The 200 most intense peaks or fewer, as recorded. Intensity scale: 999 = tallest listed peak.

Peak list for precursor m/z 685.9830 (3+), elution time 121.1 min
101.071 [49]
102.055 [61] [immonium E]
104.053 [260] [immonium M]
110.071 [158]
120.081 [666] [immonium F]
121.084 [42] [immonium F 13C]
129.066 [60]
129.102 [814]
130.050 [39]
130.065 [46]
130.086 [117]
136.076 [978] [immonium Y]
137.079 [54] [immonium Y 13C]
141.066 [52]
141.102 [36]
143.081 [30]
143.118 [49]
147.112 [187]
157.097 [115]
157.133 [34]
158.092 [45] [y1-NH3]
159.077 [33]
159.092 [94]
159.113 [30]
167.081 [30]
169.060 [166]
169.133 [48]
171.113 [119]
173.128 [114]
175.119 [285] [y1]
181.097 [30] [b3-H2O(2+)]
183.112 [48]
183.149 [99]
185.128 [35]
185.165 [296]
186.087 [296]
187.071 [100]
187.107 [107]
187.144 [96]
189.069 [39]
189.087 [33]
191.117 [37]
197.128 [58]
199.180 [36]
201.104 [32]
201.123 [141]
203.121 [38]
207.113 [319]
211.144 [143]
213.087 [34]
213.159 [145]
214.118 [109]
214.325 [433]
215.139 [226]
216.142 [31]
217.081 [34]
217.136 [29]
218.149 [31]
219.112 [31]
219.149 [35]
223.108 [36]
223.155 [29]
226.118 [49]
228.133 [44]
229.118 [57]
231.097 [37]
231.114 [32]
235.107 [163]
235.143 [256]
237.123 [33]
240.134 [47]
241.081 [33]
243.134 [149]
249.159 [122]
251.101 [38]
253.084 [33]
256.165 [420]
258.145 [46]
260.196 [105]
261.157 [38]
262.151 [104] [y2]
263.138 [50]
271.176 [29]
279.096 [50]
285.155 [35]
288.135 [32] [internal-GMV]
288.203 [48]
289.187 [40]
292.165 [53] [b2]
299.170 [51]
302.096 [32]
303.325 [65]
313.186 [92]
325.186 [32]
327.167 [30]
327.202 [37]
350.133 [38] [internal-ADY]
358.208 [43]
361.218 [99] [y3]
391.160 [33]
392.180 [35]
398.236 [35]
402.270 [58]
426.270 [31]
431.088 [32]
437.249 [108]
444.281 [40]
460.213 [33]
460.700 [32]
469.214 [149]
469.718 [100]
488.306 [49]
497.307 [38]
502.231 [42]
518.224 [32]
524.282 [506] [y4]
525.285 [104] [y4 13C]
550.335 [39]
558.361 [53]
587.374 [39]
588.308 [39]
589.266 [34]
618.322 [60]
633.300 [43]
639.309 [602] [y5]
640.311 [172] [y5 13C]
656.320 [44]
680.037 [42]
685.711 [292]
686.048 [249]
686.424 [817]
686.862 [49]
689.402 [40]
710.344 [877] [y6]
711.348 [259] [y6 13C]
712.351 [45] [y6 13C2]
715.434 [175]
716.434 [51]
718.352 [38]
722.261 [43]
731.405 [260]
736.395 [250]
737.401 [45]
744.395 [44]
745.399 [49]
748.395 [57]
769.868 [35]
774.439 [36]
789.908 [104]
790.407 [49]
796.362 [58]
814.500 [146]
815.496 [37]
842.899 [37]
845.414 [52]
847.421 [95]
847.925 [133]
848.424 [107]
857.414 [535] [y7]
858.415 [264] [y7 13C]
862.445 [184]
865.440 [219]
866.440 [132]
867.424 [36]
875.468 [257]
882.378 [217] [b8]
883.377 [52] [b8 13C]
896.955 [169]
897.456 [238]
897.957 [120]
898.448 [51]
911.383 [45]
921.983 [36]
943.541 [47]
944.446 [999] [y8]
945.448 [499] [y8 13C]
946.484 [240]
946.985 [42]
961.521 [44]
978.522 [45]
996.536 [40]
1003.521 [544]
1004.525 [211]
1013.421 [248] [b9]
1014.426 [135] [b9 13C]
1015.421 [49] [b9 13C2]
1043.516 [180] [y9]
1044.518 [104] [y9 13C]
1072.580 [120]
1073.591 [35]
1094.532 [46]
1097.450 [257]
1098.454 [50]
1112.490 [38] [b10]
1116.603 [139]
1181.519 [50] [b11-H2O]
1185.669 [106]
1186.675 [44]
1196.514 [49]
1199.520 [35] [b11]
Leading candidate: YKSSTEEGMVSFADYVSR - very high, 99%
Formula: C89H134N22O32S; Calculated mass: 2054.9255 Da; Precursor error: +0.8 ppm; Bond coverage: 11 of 17; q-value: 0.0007

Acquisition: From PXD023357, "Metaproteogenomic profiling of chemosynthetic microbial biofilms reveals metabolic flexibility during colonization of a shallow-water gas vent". Conditions of this sample: organism: microbial mat metagenome (Epsilon- and Gammaproteobacteria); material: filamentous microbial biofilm; setting: shallow-water marine gas vent, about 3 m depth; extract: total protein, Laemmli buffer and urea, in-gel trypsin digest; method: label-free nanoLC-MS/MS, C18, Q Exactive HF, data-dependent acquisition. Digestion protease: trypsin.